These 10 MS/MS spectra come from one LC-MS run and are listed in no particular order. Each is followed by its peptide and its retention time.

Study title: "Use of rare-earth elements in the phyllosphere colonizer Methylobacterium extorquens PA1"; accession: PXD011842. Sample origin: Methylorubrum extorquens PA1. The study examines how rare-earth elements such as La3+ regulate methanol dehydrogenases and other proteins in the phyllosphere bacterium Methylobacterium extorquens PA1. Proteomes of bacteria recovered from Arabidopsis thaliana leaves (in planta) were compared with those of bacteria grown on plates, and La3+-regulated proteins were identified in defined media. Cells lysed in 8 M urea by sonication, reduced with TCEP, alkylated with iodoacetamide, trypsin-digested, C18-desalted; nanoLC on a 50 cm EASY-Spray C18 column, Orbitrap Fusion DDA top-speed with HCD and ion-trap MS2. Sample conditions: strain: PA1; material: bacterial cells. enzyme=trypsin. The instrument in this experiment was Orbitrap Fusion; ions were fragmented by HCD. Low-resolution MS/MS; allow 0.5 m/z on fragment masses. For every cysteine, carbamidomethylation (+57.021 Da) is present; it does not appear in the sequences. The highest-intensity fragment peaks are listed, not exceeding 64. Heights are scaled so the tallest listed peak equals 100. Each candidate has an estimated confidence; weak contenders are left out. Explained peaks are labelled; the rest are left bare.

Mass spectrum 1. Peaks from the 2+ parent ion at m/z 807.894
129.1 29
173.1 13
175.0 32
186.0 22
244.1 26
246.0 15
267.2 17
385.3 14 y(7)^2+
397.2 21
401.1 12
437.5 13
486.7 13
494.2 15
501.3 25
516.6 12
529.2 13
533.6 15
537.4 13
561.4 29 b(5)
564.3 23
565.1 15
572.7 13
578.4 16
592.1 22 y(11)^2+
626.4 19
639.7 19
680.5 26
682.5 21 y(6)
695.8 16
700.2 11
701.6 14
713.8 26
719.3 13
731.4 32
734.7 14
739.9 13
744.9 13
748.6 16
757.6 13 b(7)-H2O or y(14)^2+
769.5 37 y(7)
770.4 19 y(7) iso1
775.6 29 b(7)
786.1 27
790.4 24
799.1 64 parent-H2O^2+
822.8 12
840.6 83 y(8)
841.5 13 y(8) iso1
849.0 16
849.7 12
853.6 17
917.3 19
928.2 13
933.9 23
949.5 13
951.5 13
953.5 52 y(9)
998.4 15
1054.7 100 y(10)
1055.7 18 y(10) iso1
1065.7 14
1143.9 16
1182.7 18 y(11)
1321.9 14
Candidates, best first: {"TSEDKTIASMTGFAR": "99%"}
tR = 51.4 min

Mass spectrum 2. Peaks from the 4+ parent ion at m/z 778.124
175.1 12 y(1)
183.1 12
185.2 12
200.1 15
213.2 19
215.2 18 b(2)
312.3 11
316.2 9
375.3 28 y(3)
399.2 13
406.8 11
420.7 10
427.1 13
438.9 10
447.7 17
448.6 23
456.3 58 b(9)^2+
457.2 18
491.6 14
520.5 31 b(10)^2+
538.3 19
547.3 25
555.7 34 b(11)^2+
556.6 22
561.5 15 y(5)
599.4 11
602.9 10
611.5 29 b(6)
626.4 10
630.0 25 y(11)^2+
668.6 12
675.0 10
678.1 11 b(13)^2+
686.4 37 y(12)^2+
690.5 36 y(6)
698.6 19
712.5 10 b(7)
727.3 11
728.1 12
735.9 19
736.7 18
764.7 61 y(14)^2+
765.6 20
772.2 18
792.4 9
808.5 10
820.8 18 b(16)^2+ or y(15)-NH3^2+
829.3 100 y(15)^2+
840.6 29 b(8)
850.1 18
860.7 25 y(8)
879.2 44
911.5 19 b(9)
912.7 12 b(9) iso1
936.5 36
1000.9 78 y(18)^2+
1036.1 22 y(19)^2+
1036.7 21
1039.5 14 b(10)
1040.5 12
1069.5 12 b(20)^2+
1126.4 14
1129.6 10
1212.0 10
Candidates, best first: {"DVSHGDTQAQAEDVEGVLRELGIEADAER": "99%"}
tR = 93.3 min

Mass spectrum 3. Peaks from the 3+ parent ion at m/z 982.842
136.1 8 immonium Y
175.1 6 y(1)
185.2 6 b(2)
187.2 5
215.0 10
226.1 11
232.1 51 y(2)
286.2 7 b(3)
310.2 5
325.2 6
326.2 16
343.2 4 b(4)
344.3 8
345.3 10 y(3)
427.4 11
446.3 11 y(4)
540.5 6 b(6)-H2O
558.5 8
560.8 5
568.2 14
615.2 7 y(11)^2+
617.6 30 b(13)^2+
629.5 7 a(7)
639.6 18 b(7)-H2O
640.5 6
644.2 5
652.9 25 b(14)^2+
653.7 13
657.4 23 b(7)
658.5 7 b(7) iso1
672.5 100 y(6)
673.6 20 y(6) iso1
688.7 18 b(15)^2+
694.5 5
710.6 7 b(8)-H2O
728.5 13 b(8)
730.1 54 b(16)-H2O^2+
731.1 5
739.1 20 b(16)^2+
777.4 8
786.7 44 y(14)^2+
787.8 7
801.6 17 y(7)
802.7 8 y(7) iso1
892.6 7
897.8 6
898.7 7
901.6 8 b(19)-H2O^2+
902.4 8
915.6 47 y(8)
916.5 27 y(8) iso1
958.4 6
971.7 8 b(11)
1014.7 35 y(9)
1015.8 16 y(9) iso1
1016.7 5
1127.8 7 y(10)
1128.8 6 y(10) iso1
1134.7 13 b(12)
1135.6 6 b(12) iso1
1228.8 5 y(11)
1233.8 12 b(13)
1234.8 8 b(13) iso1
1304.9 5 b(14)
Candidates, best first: {"ALTGSQVAGDAYVAATLETLVNEPETLGR": "99%"}
tR = 106.9 min

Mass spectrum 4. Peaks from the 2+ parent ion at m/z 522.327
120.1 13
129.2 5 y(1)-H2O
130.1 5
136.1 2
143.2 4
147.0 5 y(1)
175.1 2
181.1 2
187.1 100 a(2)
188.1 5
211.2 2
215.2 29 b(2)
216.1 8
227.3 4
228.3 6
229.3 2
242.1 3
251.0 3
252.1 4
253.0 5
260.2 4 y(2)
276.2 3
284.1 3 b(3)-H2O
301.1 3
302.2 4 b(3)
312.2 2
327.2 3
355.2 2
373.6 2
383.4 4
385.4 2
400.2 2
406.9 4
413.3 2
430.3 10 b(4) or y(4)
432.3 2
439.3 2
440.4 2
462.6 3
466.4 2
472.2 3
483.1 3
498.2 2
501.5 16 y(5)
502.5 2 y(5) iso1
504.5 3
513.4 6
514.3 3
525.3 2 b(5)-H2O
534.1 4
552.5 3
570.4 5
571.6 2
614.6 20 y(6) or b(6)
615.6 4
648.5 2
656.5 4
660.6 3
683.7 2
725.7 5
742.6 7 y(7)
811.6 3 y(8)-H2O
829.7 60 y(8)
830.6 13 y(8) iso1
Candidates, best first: {"TLSQLAGLLK": "99%"}
tR = 73.2 min

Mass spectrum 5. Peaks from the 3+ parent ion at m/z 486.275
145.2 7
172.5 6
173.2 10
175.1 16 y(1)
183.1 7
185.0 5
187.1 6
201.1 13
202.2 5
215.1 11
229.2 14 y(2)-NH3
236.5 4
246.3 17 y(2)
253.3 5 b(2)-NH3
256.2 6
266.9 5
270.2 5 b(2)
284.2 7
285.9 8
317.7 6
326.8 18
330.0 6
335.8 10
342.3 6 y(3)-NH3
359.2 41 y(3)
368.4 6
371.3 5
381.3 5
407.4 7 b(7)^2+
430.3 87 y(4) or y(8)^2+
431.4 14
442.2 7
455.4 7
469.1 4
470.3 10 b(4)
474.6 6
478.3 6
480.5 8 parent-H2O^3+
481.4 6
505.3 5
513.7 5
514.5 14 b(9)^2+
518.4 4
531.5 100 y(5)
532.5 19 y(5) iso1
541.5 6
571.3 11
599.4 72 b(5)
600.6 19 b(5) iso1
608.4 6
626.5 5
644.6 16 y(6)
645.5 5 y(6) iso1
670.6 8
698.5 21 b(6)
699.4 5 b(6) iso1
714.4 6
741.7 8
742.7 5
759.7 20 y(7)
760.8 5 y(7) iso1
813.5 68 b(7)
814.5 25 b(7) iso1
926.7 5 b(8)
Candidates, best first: {"IRAEEVDLTALAR": "99%"}
tR = 57.0 min

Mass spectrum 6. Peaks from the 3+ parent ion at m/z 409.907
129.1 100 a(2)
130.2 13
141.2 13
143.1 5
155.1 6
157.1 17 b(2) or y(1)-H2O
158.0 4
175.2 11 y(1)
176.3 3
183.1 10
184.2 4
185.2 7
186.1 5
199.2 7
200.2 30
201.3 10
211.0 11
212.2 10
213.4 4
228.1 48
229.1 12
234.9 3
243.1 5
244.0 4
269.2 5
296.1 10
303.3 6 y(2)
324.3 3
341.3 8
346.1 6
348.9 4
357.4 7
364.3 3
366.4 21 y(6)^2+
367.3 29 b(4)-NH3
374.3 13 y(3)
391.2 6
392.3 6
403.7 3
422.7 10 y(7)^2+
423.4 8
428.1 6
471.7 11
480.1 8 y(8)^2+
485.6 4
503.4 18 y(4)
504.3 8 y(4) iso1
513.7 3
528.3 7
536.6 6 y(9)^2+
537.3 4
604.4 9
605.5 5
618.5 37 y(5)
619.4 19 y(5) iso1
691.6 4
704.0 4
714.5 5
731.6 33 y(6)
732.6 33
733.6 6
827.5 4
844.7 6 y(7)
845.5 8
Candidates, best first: {"GVLNILDEAKR": "99%"}
tR = 56.3 min

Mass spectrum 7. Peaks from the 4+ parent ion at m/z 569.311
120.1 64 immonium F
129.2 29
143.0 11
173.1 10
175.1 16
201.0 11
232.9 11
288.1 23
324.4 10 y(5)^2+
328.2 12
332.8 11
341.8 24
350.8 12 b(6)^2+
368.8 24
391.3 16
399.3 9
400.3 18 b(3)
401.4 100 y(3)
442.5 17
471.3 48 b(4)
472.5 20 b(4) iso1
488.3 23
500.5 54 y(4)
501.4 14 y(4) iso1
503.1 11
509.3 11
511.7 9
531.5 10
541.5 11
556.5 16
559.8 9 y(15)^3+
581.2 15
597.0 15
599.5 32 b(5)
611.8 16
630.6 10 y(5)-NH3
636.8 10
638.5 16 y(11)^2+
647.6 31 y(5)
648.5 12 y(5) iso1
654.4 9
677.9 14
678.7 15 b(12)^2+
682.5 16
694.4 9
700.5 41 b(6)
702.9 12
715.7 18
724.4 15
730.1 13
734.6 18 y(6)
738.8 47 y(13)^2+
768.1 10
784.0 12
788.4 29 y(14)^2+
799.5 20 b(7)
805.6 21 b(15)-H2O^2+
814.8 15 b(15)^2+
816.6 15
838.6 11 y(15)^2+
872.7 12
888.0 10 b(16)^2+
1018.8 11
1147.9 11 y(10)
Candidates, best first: {"RNEAQTVAEKLDGQSFVLIR": "99%"}
tR = 64.2 min

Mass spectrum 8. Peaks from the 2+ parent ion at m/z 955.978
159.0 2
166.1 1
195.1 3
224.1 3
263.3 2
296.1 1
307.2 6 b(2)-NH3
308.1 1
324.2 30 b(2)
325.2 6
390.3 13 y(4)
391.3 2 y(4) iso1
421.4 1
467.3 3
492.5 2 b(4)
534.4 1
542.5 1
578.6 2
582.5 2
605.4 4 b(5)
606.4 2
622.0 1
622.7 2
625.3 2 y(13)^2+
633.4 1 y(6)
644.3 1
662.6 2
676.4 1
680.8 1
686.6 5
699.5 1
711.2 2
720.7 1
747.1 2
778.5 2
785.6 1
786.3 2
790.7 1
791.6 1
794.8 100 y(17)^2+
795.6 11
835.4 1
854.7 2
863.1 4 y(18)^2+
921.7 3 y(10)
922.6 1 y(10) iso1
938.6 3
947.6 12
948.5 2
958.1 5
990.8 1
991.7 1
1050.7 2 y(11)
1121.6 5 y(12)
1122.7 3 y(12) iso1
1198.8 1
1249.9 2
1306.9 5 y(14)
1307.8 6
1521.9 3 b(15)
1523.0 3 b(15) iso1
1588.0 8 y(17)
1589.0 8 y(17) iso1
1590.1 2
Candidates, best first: {"WHPAIGKAEGSGSKDGGTR": "99%"}
tR = 15.4 min

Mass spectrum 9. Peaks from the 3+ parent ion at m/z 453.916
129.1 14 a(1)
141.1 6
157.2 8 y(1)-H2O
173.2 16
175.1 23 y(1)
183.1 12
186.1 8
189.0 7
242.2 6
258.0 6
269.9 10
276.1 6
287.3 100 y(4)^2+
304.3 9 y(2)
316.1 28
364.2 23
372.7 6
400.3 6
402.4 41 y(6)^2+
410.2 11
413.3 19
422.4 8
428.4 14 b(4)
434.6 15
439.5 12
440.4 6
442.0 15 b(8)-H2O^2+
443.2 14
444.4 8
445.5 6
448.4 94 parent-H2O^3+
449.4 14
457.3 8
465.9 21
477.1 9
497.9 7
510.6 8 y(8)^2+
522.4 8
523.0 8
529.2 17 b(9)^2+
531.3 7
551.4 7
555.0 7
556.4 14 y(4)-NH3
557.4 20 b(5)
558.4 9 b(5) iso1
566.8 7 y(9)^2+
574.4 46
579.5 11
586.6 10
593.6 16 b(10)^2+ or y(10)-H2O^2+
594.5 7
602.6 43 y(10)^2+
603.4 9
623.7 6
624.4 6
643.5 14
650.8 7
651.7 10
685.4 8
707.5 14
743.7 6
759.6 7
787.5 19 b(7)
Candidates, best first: {"RALSETELRER": "99%"}
tR = 17.2 min

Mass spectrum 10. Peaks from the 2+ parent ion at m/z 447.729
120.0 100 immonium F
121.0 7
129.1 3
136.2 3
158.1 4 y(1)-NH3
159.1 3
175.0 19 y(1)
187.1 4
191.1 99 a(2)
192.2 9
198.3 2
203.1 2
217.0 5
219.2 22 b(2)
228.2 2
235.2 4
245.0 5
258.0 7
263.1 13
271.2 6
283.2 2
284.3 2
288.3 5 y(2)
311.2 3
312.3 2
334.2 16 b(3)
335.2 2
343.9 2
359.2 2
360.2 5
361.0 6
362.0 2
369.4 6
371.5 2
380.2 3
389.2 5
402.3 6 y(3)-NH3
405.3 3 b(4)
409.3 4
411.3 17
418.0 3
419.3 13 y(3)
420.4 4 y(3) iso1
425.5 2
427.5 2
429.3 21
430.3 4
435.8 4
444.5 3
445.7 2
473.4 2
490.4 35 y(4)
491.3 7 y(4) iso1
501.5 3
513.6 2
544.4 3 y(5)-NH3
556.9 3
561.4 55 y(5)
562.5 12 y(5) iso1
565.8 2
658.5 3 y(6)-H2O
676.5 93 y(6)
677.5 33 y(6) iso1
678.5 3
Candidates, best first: {"AFDAAMLR": "99%"}
tR = 50.9 min